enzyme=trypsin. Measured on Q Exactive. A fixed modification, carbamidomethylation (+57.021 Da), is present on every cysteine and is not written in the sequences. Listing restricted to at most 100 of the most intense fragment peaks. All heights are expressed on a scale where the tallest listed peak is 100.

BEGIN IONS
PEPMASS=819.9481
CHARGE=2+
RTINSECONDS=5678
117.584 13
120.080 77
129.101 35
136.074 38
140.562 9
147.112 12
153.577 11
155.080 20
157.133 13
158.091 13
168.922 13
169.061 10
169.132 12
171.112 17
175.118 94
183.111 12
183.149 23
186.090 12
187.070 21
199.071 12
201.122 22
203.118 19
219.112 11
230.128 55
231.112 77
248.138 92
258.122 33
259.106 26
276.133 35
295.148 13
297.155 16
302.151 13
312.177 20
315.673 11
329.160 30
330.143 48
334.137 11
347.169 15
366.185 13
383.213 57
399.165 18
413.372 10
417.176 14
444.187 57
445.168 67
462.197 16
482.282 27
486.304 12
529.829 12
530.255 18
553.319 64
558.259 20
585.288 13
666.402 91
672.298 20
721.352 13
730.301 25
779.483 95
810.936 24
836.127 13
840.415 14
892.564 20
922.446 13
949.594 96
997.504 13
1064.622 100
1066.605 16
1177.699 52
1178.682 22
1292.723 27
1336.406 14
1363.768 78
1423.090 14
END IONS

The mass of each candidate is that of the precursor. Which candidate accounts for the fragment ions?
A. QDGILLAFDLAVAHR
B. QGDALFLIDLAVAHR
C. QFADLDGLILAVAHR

Option C.

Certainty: 0.99
Fragment assignments: 120.080 -> imm(F), 158.091 -> y1-NH3, 171.112 -> GL internal, 175.118 -> y1, 187.070 -> AD internal, 219.112 -> FA internal, 248.138 -> a2, 258.122 -> b2-H2O, 259.106 -> b2-NH3, 276.133 -> b2, 295.148 -> y2-NH3, 312.177 -> y2, 329.160 -> b3-H2O, 330.143 -> b3-NH3, 334.137 -> FAD internal, 347.169 -> b3, 366.185 -> y3-NH3, 383.213 -> y3, 444.187 -> b4-H2O, 445.168 -> b4-NH3, 462.197 -> b4, 482.282 -> y4, 553.319 -> y5, 558.259 -> b5-NH3, 666.402 -> y6, 672.298 -> b6-H2O, 730.301 -> b7-NH3, 779.483 -> y7, 810.936 -> prec-H2O++, 892.564 -> y8, 949.594 -> y9, 1064.622 -> y10, 1177.699 -> y11, 1292.723 -> y12, 1363.768 -> y13